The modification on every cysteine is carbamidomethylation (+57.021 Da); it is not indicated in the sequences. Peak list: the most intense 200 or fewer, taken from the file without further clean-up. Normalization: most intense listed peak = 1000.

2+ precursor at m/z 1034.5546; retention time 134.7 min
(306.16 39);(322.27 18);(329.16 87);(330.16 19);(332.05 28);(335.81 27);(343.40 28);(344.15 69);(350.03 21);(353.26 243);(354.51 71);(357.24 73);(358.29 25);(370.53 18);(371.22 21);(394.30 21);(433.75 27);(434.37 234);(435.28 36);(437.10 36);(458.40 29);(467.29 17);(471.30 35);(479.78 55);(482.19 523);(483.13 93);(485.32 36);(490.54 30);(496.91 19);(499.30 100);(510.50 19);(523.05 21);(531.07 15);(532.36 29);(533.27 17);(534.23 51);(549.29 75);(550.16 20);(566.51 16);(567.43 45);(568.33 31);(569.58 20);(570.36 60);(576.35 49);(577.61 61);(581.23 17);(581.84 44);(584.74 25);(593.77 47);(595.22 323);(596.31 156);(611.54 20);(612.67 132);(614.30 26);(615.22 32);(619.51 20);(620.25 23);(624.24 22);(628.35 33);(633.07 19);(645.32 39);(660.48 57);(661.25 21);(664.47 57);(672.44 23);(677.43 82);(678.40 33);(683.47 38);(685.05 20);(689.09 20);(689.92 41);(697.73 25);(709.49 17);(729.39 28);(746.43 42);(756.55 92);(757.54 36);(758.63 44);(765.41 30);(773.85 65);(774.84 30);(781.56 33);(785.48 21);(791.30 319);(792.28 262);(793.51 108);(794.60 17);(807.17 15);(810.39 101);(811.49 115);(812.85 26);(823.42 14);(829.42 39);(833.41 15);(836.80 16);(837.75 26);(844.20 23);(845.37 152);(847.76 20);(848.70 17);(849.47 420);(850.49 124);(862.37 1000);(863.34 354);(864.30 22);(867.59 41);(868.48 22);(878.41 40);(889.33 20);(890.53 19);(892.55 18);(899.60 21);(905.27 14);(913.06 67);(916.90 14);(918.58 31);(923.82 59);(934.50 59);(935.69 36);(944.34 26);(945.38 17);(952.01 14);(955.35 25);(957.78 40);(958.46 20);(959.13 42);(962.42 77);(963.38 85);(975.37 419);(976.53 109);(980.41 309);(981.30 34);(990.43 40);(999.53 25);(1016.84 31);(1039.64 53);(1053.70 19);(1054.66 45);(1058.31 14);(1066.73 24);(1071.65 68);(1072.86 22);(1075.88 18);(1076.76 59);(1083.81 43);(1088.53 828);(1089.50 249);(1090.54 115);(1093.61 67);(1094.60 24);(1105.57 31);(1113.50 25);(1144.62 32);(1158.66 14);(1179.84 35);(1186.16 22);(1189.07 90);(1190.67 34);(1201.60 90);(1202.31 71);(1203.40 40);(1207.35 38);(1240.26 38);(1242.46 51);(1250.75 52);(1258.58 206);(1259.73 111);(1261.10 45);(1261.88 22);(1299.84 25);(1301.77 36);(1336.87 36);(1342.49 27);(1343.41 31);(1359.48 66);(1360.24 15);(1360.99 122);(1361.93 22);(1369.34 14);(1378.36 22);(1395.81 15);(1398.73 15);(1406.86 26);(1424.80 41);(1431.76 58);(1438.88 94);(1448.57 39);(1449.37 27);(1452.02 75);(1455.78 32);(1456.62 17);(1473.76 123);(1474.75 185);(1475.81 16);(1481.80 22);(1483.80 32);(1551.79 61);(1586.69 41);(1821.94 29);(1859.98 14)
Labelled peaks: 434.37 (y3 +MKR), 549.29 (y4 +D), 620.25 (y5 +A), 677.43 (y6 +G), 791.30 (y7 +N), 862.37 (y8 +A), 975.37 (y9 +I), 1088.53 (y10 +L), 1201.60 (y11 +I), 1258.58 (y12 +G), 1473.76 (y14 +NT), 353.26 (b3 +(-17.03)-QIQ), 482.19 (b4 +E), 595.22 (b5 +I), 810.39 (b7 +NT), 980.41 (b9 +GI), 1093.61 (b10 +L), 845.37 (y8-NH3), 1455.78 (y14-H2O), 962.42 (b9-H2O), 963.38 (b9-NH3), 1431.76 (b14-NH3), 849.47 (b8-H2O or y16-H2O^2), 435.28 (y3 isotope), 483.13 (b4 isotope), 550.16 (y4 isotope), 596.31 (b5 isotope), 678.40 (y6 isotope), 863.34 (y8 isotope), 976.53 (y9 isotope), 981.30 (b9 isotope), 1089.50 (y10 isotope), 1094.60 (b10 isotope), 1259.73 (y12 isotope)
Rank 1: (-17.03)-QIQEINTGILIANGADMKR
ID confidence: near certain
Formula: C88H150N26O29S
Calculated monoisotopic mass: 2067.0783 Da
Error: +7.9 ppm
Cleavages seen: 13 of 18
From protein: Bifunctional protein GlmU (glmU, P0ACC8)
Observed mass: 2067.095 Da
Order not shown by the fragments: Q1-Q3, N6-T7, M17-R19

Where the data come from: Sample: Escherichia coli. The proteins underwent trypsin digestion. Instrument: LTQ Orbitrap Elite (fragmentation by CID). Expect fragment mass errors of up to 0.5 m/z.